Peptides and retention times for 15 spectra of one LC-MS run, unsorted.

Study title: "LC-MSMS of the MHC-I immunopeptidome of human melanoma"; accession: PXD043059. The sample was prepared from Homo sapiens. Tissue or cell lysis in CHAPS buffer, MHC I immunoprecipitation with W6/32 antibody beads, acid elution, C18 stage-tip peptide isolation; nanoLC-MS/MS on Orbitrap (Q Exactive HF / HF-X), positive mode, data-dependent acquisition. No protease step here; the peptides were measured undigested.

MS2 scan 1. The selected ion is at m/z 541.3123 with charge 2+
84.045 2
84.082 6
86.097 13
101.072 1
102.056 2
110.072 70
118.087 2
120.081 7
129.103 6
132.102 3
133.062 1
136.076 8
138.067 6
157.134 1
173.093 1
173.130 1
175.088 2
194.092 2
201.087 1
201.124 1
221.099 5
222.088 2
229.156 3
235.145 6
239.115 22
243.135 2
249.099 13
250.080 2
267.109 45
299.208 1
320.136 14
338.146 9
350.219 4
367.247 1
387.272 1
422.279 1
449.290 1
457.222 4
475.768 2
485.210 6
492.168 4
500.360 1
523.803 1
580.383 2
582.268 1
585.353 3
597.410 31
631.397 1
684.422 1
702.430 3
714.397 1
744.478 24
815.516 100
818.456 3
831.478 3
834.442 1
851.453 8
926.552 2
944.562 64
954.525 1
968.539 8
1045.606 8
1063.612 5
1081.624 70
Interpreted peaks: 132.102 y_1 +I, 387.272 y_3 +RV, 500.360 y_4 +L, 597.410 y_5 +P, 299.208 y_5²⁺, 744.478 y_6 +F, 815.516 y_7 +A, 944.562 y_8 +E, 267.109 b_2 +HE, 338.146 b_3 +A, 485.210 b_4 +F, 582.268 b_5 +P, 851.453 b_7 +LR, 475.768 b_8²⁺ +V, 580.383 y_5-NH3, 926.552 y_8-H2O, 249.099 b_2-H2O, 320.136 b_3-H2O, 239.115 a_2, 457.222 a_4, 1081.624 p, 173.093 internal-EA-CO, 201.087 internal-EA, 367.247 internal-PLR, 84.045 Imm-E-H2O, 86.097 Imm-L/I, 102.056 Imm-E, 110.072 Imm-H, 120.081 Imm-F
Plausible peptides:
  HEAFPLRVI (very strong)
tR = 69.4 min

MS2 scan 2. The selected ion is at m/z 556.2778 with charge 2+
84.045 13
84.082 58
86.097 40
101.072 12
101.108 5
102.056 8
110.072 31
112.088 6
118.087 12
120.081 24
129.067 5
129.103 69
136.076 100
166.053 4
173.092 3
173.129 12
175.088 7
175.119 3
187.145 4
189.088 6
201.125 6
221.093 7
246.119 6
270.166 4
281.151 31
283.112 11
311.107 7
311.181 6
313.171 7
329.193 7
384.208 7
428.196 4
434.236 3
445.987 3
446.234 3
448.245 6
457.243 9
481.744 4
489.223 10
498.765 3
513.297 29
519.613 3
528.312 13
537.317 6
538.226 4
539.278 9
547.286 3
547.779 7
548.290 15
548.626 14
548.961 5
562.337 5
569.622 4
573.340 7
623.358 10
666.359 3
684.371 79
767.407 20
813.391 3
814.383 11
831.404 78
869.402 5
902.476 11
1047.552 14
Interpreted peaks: 118.087 y_1 +V, 281.151 y_2 +Y, 457.243 b_4, 684.371 b_6 +VQ, 831.404 b_7 +M(+15.99), 666.359 b_6-H2O, 767.407 b_7-CH4SO, 813.391 b_7-H2O, 814.383 b_7-NH3, 489.223 b_8-NH3²⁺, 101.108 a_1, 84.045 Imm-E-H2O, 84.082 Imm-K-NH3, 101.072 Imm-Q, 102.056 Imm-E, 136.076 Imm-Y
Plausible peptides:
  KQAEVQM(+15.99)YV (very strong)
tR = 43.9 min

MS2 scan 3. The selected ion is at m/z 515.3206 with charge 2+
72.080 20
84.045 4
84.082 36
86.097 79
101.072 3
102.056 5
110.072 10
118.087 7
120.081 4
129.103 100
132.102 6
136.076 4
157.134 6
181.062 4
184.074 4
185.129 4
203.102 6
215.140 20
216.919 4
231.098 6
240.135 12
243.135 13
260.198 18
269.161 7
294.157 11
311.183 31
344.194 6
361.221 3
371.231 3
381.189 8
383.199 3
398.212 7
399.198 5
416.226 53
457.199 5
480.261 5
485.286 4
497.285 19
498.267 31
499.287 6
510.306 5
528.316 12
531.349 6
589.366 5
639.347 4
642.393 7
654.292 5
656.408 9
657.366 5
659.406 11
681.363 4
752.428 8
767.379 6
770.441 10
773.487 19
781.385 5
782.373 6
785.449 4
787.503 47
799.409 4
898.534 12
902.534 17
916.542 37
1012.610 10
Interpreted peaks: 132.102 y_1 +I, 260.198 y_2 +K, 531.349 y_5 +GTI, 659.406 y_6 +Q, 787.503 y_7 +K, 916.542 y_8 +E, 243.135 b_2 +LE, 371.231 b_3 +K, 499.287 b_4 +Q, 657.366 b_6 +GT, 770.441 b_7 +I, 898.534 b_8 +K, 642.393 y_6-NH3, 639.347 b_6-H2O, 752.428 b_7-H2O, 215.140 a_2, 84.045 Imm-E-H2O, 84.082 Imm-K-NH3, 86.097 Imm-L/I, 101.072 Imm-Q, 102.056 Imm-E
Plausible peptides:
  LEKQGTIKI (very strong)
tR = 40.6 min

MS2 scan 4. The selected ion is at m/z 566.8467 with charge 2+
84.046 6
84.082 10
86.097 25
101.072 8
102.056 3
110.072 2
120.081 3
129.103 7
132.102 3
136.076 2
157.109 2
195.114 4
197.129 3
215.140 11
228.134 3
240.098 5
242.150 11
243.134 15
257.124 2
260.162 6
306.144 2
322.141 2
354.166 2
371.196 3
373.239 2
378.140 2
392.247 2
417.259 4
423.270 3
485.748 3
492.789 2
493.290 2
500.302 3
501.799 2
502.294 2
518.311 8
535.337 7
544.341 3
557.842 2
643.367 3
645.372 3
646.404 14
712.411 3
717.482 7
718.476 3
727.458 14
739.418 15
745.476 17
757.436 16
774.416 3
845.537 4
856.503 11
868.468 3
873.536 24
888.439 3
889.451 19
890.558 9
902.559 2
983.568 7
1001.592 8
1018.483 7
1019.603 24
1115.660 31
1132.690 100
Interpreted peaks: 132.102 y_1 +I, 260.162 y_2 +Q, 417.259 b_3 +RLF, 518.311 b_4 +T, 646.404 b_5 +K, 745.476 b_6 +V, 373.239 b_6²⁺, 873.536 b_7 +Q, 1001.592 b_8 +Q, 242.150 y_2-H2O, 243.134 y_2-NH3, 371.196 y_3-NH3, 500.302 b_4-H2O, 727.458 b_6-H2O, 856.503 b_7-NH3, 983.568 b_8-H2O, 492.789 b_8-NH3²⁺, 717.482 a_6, 845.537 a_7, 557.842 p-H2O²⁺, 1132.690 p, 84.046 Imm-Q-NH3, 84.082 Imm-K-NH3, 86.097 Imm-L/I, 101.072 Imm-Q, 120.081 Imm-F
Plausible peptides:
  RLFTKVQQI (very strong)
tR = 49.6 min

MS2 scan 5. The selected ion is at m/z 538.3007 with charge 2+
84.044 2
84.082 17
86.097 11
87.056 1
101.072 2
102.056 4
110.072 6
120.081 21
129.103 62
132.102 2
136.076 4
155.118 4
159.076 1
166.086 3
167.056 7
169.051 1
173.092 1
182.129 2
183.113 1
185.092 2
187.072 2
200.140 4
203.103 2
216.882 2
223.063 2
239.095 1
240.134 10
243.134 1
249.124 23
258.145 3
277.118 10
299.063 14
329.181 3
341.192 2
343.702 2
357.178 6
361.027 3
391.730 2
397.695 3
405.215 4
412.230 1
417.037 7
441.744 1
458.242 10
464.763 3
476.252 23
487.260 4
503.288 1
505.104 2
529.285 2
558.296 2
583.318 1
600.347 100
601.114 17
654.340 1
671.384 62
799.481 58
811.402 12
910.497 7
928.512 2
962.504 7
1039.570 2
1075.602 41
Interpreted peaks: 132.102 y_1 +I, 503.288 y_4 +SRQ, 600.347 y_5 +P, 671.384 y_6 +A, 799.481 y_7 +K, 928.512 y_8 +E, 464.763 y_8²⁺, 277.118 b_2 +FE, 405.215 b_3 +K, 476.252 b_4 +A, 243.134 y_2-NH3, 583.318 y_5-NH3, 391.730 y_7-NH3²⁺, 458.242 b_4-H2O, 249.124 a_2, 529.285 p-H2O²⁺, 185.092 internal-PS, 200.140 internal-KA, 240.134 internal-EK-H2O, 258.145 internal-EK, 329.181 internal-EKA, 341.192 internal-PSR, 412.230 internal-APSR, 84.044 Imm-E-H2O, 84.082 Imm-K-NH3, 86.097 Imm-L/I, 101.072 Imm-Q, 102.056 Imm-E, 120.081 Imm-F
Plausible peptides:
  FEKAPSRQI (very strong)
tR = 30.7 min

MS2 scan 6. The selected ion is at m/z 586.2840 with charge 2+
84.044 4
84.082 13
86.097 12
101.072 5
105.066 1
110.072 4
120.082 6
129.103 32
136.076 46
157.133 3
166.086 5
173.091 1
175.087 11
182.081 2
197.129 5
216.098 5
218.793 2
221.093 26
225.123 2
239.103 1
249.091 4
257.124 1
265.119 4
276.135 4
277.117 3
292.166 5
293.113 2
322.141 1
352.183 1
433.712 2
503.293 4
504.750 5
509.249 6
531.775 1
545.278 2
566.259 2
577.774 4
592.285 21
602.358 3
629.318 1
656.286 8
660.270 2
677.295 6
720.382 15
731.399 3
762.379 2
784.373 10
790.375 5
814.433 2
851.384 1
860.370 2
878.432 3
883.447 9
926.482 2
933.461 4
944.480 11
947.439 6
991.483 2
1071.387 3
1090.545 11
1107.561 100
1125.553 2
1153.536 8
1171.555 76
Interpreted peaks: 182.081 y_1 +Y, 239.103 y_2 +G, 509.249 y_4 +RN, 656.286 y_5 +M(+15.99), 784.373 y_6 +K, 947.439 y_7 +Y, 225.123 b_2 +(-17.03)-QL, 933.461 b_7, 221.093 y_2-H2O, 592.285 y_5-CH4SO, 720.382 y_6-CH4SO, 883.447 y_7-CH4SO, 926.482 b_8-CH4SO, 84.044 a_1, 197.129 a_2, 577.774 p-NH3²⁺, 1171.555 p, 84.082 Imm-K-NH3, 86.097 Imm-L/I, 101.072 Imm-Q, 136.076 Imm-Y
Plausible peptides:
  (-17.03)-QLYKM(+15.99)RNGY (very strong)
tR = 44.6 min

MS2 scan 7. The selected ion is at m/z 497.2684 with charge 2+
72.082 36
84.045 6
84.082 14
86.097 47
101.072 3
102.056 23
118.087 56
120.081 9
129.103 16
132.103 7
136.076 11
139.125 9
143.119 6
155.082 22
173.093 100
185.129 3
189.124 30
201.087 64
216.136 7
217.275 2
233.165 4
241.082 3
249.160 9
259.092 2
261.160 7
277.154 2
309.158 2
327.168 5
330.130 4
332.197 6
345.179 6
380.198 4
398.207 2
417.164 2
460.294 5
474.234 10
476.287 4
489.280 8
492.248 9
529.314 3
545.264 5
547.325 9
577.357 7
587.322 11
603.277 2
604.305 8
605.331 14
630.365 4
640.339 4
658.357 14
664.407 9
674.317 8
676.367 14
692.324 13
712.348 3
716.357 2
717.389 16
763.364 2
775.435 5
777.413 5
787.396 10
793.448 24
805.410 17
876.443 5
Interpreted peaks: 118.087 y_1 +V, 189.124 y_2 +A, 664.407 y_6, 793.448 y_7 +E, 201.087 b_2 +AE, 330.130 b_3 +E, 417.164 b_4 +S, 545.264 b_5 +K, 692.324 b_6 +F, 805.410 b_7 +L, 876.443 b_8 +A, 775.435 y_7-H2O, 674.317 b_6-H2O, 787.396 b_7-H2O, 173.093 a_2, 777.413 a_7, 185.129 internal-LA, 216.136 internal-SK, 233.165 internal-FL-CO, 241.082 internal-EE-H2O, 259.092 internal-EE, 261.160 internal-FL, 327.168 internal-ESK-H2O, 332.197 internal-FLA, 345.179 internal-ESK, 460.294 internal-KFLA, 476.287 internal-SKFL, 492.248 internal-ESKF, 72.082 Imm-V, 84.045 Imm-E-H2O, 84.082 Imm-K-NH3, 86.097 Imm-L/I, 102.056 Imm-E, 120.081 Imm-F
Plausible peptides:
  AEESKFLAV (very strong)
tR = 60.8 min

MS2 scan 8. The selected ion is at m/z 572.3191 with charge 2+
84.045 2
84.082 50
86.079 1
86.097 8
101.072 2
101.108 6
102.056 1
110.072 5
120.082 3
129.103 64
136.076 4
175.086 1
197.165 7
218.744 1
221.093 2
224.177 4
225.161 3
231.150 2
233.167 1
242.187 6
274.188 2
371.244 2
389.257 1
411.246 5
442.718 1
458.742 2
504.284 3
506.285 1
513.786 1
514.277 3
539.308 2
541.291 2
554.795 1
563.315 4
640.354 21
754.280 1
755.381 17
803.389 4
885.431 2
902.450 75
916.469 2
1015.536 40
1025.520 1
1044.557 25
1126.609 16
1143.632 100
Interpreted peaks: 274.188 y_2 +RV, 411.246 y_3 +H, 539.308 y_4 +Q, 640.354 y_5 +T, 755.381 y_6 +D, 902.450 y_7 +F, 1015.536 y_8 +L, 242.187 b_2 +KL, 389.257 b_3 +F, 504.284 b_4 +D, 885.431 y_7-NH3, 224.177 b_2-H2O, 225.161 b_2-NH3, 371.244 b_3-H2O, 101.108 a_1, 563.315 p-H2O²⁺, 1143.632 p, 84.045 Imm-Q-NH3, 84.082 Imm-K-NH3, 86.097 Imm-L/I, 101.072 Imm-Q, 110.072 Imm-H, 120.082 Imm-F
Plausible peptides:
  KLFDTQHRV (very strong)
tR = 34.8 min

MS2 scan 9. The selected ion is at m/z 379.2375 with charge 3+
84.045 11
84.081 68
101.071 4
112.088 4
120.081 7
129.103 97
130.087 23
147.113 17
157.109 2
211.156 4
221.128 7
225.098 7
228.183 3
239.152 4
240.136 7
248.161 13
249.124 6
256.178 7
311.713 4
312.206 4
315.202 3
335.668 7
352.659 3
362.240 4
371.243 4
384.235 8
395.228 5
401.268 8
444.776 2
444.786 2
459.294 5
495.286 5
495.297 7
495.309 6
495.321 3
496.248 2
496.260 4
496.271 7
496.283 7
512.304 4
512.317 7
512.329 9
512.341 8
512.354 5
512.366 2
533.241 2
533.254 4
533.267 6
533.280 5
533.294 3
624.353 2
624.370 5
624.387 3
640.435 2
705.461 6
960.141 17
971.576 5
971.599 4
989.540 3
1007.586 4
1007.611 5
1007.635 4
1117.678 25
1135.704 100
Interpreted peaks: 147.113 y_1 +K, 248.161 y_2 +T, 395.228 y_3 +F, 496.271 y_4 +T, 624.370 y_5 +K, 256.178 b_2 +RV, 384.235 b_3 +Q, 512.329 b_4 +K, 640.435 b_5 +K, 371.243 b_6²⁺ +T, 444.776 b_7²⁺ +F, 495.297 b_8²⁺ +T, 129.103 y_1-H2O, 130.087 y_1-NH3, 239.152 b_2-NH3, 495.309 b_4-NH3, 311.713 b_5-H2O²⁺, 312.206 b_5-NH3²⁺, 362.240 b_6-H2O²⁺, 971.576 b_8-H2O, 228.183 a_2, 84.045 Imm-Q-NH3, 84.081 Imm-K-NH3, 101.071 Imm-Q, 112.088 Imm-R-NH3, 120.081 Imm-F
Plausible peptides:
  RVQKKTFTK (very strong)
tR = 8.5 min

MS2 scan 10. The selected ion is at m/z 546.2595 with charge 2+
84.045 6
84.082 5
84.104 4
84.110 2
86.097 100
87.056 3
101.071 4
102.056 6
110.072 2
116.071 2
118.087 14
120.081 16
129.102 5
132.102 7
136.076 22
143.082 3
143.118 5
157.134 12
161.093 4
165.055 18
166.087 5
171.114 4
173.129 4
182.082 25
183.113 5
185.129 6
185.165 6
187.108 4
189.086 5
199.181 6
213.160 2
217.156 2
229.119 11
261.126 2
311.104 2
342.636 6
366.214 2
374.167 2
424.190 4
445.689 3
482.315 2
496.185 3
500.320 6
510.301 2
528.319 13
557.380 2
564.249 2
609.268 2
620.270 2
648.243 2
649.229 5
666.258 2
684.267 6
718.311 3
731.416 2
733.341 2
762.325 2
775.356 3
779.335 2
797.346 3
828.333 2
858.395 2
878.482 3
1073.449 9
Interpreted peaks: 182.082 y_1 +Y, 189.086 b_2 +ST, 374.167 b_4 +NA, 684.267 b_6 +YM(+15.99), 797.346 b_7 +L, 620.270 b_6-CH4SO, 666.258 b_6-H2O, 779.335 b_7-H2O, 161.093 a_2, 424.190 internal-YM(+15.99)L, 496.185 internal-NAYM(+15.99), 86.097 Imm-L/I, 87.056 Imm-N, 136.076 Imm-Y
Plausible peptides:
  STNAYM(+15.99)LIY (very strong)
tR = 76.3 min

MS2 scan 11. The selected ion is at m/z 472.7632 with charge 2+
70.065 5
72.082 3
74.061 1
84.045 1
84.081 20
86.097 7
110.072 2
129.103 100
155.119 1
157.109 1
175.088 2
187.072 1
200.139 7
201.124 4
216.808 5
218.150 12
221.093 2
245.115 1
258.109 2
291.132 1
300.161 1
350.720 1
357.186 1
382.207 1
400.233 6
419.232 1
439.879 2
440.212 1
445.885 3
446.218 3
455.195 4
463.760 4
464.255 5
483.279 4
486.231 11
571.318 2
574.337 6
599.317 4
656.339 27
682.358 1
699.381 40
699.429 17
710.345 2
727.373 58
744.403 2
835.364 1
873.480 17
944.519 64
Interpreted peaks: 218.150 y_2 +KA, 357.186 b_3 +REA, 486.231 b_4 +E, 599.317 b_5 +L, 300.161 b_5²⁺, 656.339 b_6 +G, 727.373 b_7 +A, 200.139 y_2-H2O, 201.124 y_2-NH3, 571.318 y_6-NH3, 710.345 b_7-NH3, 419.232 b_8-H2O²⁺, 699.381 a_7, 463.760 p-H2O²⁺, 464.255 p-NH3²⁺, 944.519 p, 84.045 Imm-E-H2O, 84.081 Imm-K-NH3, 86.097 Imm-L/I
Plausible peptides:
  REAELGAKA (strong)
tR = 20.1 min

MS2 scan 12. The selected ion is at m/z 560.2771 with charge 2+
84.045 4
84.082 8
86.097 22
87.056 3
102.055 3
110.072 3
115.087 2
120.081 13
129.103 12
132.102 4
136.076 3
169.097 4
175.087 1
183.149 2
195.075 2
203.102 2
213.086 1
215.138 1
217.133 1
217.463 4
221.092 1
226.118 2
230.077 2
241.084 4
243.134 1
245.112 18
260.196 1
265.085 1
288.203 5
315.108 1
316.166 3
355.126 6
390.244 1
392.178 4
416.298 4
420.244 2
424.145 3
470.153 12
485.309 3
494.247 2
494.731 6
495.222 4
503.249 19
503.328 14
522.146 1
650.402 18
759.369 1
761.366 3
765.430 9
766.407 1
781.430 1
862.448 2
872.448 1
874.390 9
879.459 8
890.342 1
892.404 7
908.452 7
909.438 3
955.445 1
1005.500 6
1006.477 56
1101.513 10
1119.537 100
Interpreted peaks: 132.102 y_1 +I, 288.203 y_2 +R, 416.298 y_3 +K, 503.328 y_4 +S, 650.402 y_5 +F, 765.430 y_6 +D, 879.459 y_7 +N, 241.084 b_2 +(-17.03)-QE, 355.126 b_3 +N, 470.153 b_4 +D, 494.731 b_8²⁺, 862.448 y_7-NH3, 84.045 a_1, 213.086 a_2, 1119.537 p, 84.082 Imm-K-NH3, 86.097 Imm-L/I, 87.056 Imm-N, 102.055 Imm-E, 120.081 Imm-F
Plausible peptides:
  (-17.03)-QENDFSKRI (very strong)
tR = 49.3 min

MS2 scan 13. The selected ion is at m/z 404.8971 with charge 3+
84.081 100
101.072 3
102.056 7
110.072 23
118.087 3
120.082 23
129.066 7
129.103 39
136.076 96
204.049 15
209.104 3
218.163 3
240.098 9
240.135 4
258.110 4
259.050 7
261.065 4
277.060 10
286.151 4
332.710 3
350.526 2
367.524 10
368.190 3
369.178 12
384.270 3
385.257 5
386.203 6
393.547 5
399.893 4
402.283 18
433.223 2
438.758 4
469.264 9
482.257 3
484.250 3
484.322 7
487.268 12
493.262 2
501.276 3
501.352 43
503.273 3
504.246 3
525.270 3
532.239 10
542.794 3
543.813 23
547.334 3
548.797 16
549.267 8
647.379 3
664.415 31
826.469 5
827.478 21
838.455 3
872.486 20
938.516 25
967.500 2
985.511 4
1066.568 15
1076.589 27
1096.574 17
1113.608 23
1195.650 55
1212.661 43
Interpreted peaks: 118.087 y_1 +V, 402.283 y_3 +RK, 501.352 y_4 +V, 664.415 y_5 +Y, 332.710 y_5²⁺, 827.478 y_6 +Y, 542.794 y_8²⁺ +EQ, 386.203 b_3 +KEQ, 549.267 b_4 +Y, 967.500 b_7 +YVR, 484.250 b_7²⁺, 384.270 y_3-H2O, 385.257 y_3-NH3, 484.322 y_4-NH3, 938.516 y_7-NH3, 1066.568 y_8-H2O, 240.135 b_2-H2O, 368.190 b_3-H2O, 369.178 b_3-NH3, 532.239 b_4-NH3, 547.334 internal-YVRK, 84.081 Imm-K-NH3, 101.072 Imm-Q, 102.056 Imm-E, 136.076 Imm-Y
Plausible peptides:
  KEQYYVRKV (very strong)
tR = 27.0 min

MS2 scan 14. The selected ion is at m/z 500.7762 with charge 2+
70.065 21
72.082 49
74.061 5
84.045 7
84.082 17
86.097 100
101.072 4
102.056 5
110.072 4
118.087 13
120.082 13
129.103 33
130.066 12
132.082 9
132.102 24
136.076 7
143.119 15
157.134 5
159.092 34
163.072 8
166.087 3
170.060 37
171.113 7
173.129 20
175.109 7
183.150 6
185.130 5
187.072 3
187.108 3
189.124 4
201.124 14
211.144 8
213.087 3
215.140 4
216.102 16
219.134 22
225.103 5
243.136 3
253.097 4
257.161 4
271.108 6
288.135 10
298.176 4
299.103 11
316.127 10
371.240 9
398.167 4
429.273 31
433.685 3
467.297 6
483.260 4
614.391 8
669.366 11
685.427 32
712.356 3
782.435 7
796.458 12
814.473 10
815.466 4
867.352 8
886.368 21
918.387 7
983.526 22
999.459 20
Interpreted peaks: 132.102 y_1 +I, 219.134 y_2 +S, 429.273 y_4 +PL, 614.391 y_6 +GK, 685.427 y_7 +A, 814.473 y_8 +E, 316.127 b_2 +WE, 201.124 y_2-H2O, 796.458 y_8-H2O, 288.135 a_2, 257.161 internal-AGK, 298.176 internal-PLS, 70.065 Imm-P, 84.045 Imm-E-H2O, 84.082 Imm-K-NH3, 86.097 Imm-L/I, 102.056 Imm-E, 159.092 Imm-W
Plausible peptides:
  WEAGKPLSI (very strong)
tR = 67.3 min

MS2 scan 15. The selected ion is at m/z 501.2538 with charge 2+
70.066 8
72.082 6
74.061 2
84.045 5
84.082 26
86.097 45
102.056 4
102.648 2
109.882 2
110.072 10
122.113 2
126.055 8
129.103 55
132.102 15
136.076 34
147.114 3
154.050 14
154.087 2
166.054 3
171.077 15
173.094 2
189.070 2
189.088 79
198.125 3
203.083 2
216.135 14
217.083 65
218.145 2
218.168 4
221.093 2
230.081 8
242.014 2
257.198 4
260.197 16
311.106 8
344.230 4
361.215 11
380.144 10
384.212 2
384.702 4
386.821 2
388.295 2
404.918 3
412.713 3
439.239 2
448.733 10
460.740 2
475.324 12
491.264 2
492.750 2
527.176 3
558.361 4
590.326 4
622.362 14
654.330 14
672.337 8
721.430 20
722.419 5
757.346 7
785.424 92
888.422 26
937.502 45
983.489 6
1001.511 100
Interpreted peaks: 132.102 y_1 +I, 260.197 y_2 +K, 388.295 y_3 +K, 475.324 y_4 +S, 622.362 y_5 +M(+15.99), 785.424 y_6 +Y, 217.083 b_2 +SE, 380.144 b_3 +Y, 527.176 b_4 +M(+15.99), 558.361 y_5-CH4SO, 721.430 y_6-CH4SO, 384.212 y_6-H2O²⁺, 384.702 y_6-NH3²⁺, 448.733 y_7-H2O²⁺, 189.088 a_2, 198.125 internal-SK-H2O, 216.135 internal-SK, 257.198 internal-KK, 311.106 internal-YM(+15.99), 344.230 internal-SKK, 491.264 internal-M(+15.99)SKK, 84.045 Imm-E-H2O, 84.082 Imm-K-NH3, 86.097 Imm-L/I, 102.056 Imm-E, 136.076 Imm-Y
Plausible peptides:
  SEYM(+15.99)SKKI (very strong)
tR = 20.6 min